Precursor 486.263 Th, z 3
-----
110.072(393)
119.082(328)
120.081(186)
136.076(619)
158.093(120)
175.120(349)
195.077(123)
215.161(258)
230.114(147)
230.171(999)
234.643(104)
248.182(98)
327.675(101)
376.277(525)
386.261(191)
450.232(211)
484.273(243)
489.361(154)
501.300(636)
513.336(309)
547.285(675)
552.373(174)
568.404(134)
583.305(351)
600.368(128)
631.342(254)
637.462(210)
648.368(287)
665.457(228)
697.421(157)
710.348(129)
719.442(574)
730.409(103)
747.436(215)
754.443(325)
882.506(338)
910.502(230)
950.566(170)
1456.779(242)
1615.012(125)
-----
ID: [TMT6plex]-RDFVYPSSTR (0.99)
Molecular formula: C62[13C]4H102N17[15N]O19
Calculated mass: 1455.7673 Da
Share of listed intensity explained: 58%
Backbone bonds with an ion: 6 of 9
Protein's organism: Homo sapiens
Precursor neutral mass: 1455.767 Da
Order taken from the database: R1-D2, S7-T9
Assignments: 120.081 [imm(F)], 136.076 [imm(Y)], 158.093 [y1-17], 175.120 [y1], 230.171 [whole tag], 450.232 [y4], 484.273 [b2-17], 501.300 [b2], 547.285 [y5], 631.342 [b3-17], 648.368 [b3], 710.348 [y6], 719.442 [a4], 730.409 [b4-17], 747.436 [b4], 882.506 [a5], 910.502 [b5], 1456.779 [precursor]

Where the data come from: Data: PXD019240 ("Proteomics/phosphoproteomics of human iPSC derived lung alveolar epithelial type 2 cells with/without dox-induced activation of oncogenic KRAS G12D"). Sample source (organism): Homo sapiens. Conditions of this sample: strain: iPSC line with NKX2-1 GFP and SFTPC tdTomato reporters; material: iPSC-derived alveolar epithelial type 2 cells; genotype: doxycycline-inducible KRAS G12D in AAVS1; extract: whole proteome; tmt mix: doxycycline vs vehicle. Digestion enzyme: trypsin. MS used: Q Exactive HF-X. Fragments with a clear isotope pattern were recalculated as singly charged ions.